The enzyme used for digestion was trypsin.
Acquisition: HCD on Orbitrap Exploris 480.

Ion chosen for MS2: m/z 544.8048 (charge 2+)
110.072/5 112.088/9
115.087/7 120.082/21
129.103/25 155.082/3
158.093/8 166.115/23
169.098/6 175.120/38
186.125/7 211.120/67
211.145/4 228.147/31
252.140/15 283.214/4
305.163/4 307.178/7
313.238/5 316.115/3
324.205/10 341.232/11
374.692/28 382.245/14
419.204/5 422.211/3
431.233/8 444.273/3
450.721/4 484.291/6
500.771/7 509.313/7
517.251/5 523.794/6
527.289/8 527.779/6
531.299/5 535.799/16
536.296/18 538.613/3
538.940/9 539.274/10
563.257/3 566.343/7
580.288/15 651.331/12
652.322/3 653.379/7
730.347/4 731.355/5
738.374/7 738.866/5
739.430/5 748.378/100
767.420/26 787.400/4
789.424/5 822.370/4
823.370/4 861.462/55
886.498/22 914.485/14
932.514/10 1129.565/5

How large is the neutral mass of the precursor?
1087.595 Da, where the mass equals 2 times (m/z − 1.00728).

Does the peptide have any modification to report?
None.

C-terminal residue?
Arginine, written R.

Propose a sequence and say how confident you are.
ARLPAGSNFR
Confidence: 99%

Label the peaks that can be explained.
* 112.088 = imm(R-NH3)
* 120.082 = imm(F)
* 158.093 = y1-NH3
* 169.098 = int(PA)
* 175.120 = y1
* 211.120 = b2-NH3
* 211.145 = int(LP)
* 228.147 = b2
* 305.163 = y2-NH3
* 313.238 = a3
* 324.205 = b3-NH3
* 341.232 = b3
* 374.692 = y7²⁺
* 419.204 = y3-NH3
* 431.233 = y8²⁺
* 500.771 = y9-NH3²⁺
* 535.799 = prec-H2O²⁺
* 536.296 = prec-NH3²⁺
* 563.257 = y5-NH3
* 566.343 = b6
* 580.288 = y5
* 651.331 = y6
* 653.379 = b7
* 731.355 = y7-NH3
* 748.378 = y7
* 767.420 = b8
* 861.462 = y8
* 886.498 = a9
* 914.485 = b9

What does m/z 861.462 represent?
The annotation at m/z 861.462 is y8, which stands for the last 8 residues (LPAGSNFR), charge 1+.

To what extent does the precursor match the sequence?
m/z (calc) = 544.8016; error = +5.8 ppm.

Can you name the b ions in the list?
b2, b3, b6, b7, b8 and b9.

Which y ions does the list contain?
y1, y5, y6, y7 and y8.